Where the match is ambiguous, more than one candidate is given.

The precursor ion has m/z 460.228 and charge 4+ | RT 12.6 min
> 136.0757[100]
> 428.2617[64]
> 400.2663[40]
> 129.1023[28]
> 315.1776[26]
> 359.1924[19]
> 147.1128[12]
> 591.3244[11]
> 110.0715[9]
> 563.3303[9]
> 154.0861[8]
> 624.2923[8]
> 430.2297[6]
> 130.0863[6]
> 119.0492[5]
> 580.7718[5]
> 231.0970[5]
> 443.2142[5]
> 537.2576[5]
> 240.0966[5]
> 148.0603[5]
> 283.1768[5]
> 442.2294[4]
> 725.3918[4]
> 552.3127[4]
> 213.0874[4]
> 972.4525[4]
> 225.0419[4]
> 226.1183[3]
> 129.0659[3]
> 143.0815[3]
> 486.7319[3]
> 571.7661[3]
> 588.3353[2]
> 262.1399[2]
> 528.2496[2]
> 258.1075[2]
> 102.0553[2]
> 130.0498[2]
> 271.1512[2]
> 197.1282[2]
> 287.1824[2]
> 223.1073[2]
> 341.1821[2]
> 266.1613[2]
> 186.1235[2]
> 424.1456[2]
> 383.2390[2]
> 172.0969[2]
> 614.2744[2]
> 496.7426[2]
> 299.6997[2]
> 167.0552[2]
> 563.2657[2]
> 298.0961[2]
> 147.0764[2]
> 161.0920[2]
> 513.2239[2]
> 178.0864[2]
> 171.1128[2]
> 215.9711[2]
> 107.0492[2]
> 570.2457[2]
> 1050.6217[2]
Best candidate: RTGIYSSTSC(+57.02)HKTPDK
Reliability: secure
PTMs: carbamidomethylation on C10; Elemental formula: C76H124N24O27S; Theoretical neutral mass: 1836.8788 Da; Cleavages seen: 12 of 15; Protein match: Pro-cathepsin H (CTSH, P09668); Position in protein: 263-278; Species: Homo sapiens; Observed mass: 1836.883 Da
Explained peaks: immonium H at 110.0715, y1-H2O at 129.1023, y1-NH3 at 130.0863, immonium Y at 136.0757, y1 at 147.1128, internal GI at 171.1128, internal PD at 213.0874, y2 at 262.1399, internal HK at 266.1613, a3 at 287.1824, internal C(+57.02)H at 298.0961, b3 at 315.1776, y3-H2O at 341.1821, y3 at 359.1924, a4 at 400.2663, b4 at 428.2617, y4-H2O at 442.2294, y7++ at 443.2142, y8++ at 486.7319, internal SC(+57.02)HK at 513.2239, y9-H2O++ at 528.2496, y9++ at 537.2576, a5 at 563.3303, y10-H2O++ at 571.7661, y10++ at 580.7718, y5 at 588.3353, b5 at 591.3244, y11++ at 624.2923, y6 at 725.3918, y8 at 972.4525

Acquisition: Sample organism: Homo sapiens. The sample: strain: EBV-transformed B-lymphoblastoid cell line; material: cells; medium: RPMI with 10% fetal calf serum; extract: HLA-DQ bound peptides, anti-DQ affinity purification and acid elution; method: nano-LC C18, Q Exactive data-dependent acquisition, positive mode. The data were collected using HCD fragmentation.